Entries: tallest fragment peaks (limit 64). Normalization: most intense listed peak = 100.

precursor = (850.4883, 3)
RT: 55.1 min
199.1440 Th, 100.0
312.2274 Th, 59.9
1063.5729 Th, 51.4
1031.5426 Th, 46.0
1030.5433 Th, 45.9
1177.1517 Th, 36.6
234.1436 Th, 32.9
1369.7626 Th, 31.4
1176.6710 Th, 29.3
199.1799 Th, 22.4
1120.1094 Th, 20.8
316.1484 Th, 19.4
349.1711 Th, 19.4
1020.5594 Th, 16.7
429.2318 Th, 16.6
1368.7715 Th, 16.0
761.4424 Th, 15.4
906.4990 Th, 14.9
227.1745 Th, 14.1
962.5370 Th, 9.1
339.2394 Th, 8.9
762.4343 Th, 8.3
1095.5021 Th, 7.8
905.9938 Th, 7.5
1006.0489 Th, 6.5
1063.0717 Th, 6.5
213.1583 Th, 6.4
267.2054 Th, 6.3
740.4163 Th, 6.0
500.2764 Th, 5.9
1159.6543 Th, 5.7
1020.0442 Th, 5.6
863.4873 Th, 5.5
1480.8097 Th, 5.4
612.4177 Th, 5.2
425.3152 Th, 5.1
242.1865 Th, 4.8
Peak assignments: 199.1440: b2+, 312.2274: b3+, 1031.5426: y10+ isotope, 1030.5433: y10+, 234.1436: y2+, 199.1799: int. LL-CO, 316.1484: int. LSD, 349.1711: y3+, 429.2318: int. LLSD, 1368.7715: y13+, 761.4424: y7+, 227.1745: int. LL, 339.2394: int. PLK, 1063.0717: y20++, 213.1583: int. VL, 425.3152: b4+, 242.1865: int. LK
Possible peptides: {"VVLLSDLLAEQPLKPGDSLLVDSK": 0.90}
PTMs: none
Chemical formula: C115H197N27O37
Monoisotopic mass: 2548.4364 Da
Error: +2.6 ppm
Bonds covered: 8 of 23
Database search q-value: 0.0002
From protein: AAA ATPase forming ring-shaped complexes (arc, A0A9R0NZF4)
Protein positions: 156-179
Taxon: Amycolatopsis mediterranei
Measured neutral mass: 2548.443 Da
Order taken from the database: S5-Q11, P12-K14, P15-D17, S18-V21, S23-K24

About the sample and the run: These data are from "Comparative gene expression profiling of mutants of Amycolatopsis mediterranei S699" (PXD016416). The sample was prepared from Amycolatopsis mediterranei S699. Conditions of this sample: material: cells. Peptides were generated by digestion with trypsin. Measured on Q Exactive.